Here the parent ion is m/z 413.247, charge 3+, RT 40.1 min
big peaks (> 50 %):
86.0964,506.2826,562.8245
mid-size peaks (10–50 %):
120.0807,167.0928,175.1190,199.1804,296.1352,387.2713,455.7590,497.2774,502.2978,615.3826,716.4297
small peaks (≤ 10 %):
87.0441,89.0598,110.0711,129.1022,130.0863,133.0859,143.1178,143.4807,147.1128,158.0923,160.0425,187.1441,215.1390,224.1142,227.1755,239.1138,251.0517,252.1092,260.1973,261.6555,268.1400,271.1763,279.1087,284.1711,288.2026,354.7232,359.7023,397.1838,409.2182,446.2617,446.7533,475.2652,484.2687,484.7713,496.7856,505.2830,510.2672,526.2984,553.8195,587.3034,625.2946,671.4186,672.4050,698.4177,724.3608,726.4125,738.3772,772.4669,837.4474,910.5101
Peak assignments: 175.1190 [y1]; 288.2026 [y2]; 387.2713 [y3]; 502.2978 [y4]; 615.3826 [y5]; 716.4297 [y6]; 910.5101 [y7]; 455.7590 [y7++]; 506.2826 [y8++]; 562.8245 [y9++]; 227.1755 [b2]; 261.6555 [b4++]; 158.0923 [y1-NH3]; 271.1763 [y2-NH3]; 698.4177 [y6-H2O]; 446.7533 [y7-H2O++]; 497.2774 [y8-H2O++]; 553.8195 [y9-H2O++]; 199.1804 [a2]; 187.1441 [internal IT-CO]; 215.1390 [internal IT]; 268.1400 [internal TH(+57.02)-CO]; 296.1352 [internal TH(+57.02)]; 397.1838 [internal TH(+57.02)T]; 409.2182 [internal ITH(+57.02)]; 510.2672 [internal ITH(+57.02)T]; 86.0964 [Imm-L/I]; 110.0711 [Imm-H]
Sequence: LITH(+57.02)TLDVIR
Confidence in the match: 0.90
Mods: carbamidomethylation on H4
Molecular formula: C55H96N16O16
Theoretical neutral mass: 1236.7190 Da
Matched intensity: 78%
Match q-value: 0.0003
Residues the ladder does not order: none

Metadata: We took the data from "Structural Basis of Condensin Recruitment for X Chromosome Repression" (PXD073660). The specimen is from Caenorhabditis elegans. The sample: treatment: BS3 cross-linking; dose: 0.5 mM BS3; extract: in-gel trypsin digest of cross-linked bands. Proteins were subjected to digestion with trypsin. Mass spectrometer used: Orbitrap Ascend.